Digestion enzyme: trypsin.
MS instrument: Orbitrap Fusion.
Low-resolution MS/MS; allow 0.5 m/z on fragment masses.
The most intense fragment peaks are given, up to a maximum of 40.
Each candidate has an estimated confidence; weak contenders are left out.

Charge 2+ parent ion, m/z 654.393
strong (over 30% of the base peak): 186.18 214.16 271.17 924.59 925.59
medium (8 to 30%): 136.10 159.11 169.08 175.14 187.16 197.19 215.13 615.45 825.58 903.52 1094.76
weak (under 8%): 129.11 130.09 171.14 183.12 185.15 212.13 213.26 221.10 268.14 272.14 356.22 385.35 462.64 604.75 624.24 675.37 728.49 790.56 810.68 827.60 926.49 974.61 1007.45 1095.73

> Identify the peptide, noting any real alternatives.
NVGIPVLGVNLGR (99%)

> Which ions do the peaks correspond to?
175.14  y1
186.18  a2
197.19  b2-NH3
214.16  b2
271.17  b3
356.22  a4
615.45  y6
675.37  b7-H2O
728.49  y7
827.60  y8
924.59  y9
925.59  y9 M+1
1094.76  y11
1095.73  y11 M+1

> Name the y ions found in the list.
y1, y6, y7, y8, y9 and y11.

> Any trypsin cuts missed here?
None were missed.

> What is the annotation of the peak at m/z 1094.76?
The annotation at m/z 1094.76 is y11, which stands for the last 11 residues (GIPVLGVNLGR), charge 1+.

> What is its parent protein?
NAD kinase (ppnK, I7FN33), residues 97 to 109.